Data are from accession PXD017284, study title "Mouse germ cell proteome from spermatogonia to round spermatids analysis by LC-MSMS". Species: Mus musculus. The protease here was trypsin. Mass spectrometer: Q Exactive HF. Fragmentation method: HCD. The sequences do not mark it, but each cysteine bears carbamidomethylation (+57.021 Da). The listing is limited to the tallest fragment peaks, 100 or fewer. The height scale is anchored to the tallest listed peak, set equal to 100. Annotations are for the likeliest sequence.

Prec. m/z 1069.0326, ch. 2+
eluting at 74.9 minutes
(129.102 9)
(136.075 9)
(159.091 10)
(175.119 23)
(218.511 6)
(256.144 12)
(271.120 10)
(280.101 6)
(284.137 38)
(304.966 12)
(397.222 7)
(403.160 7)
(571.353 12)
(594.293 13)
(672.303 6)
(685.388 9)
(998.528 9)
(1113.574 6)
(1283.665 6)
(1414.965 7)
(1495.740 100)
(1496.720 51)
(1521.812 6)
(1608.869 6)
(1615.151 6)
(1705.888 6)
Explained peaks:
175.119	y1 +R
571.353	y5
685.388	y6 +N
998.528	y9 +QNA
1113.574	y10 +D
1283.665	y12 +GL
1495.740	y14 +PD
256.144	int PW-CO
284.137	int PW
397.222	int PWL
159.091	Imm-W
Peptide: ASSPWLPDGLDQNANPSVLR - 0.90
Molecular formula: C93H145N27O31
Calculated mass: 2136.0600 Da
Mass error: -4.4 ppm
Protein: Transforming acidic coiled-coil-containing protein 1 (Tacc1, Q6Y685)
Protein positions: 258-277
Protein's organism: Mus musculus
Precursor neutral mass: 2136.051 Da
Order not fixed by the main ion series: A1-L6, P7-D8, G9-L10, Q12-A14, P16-L19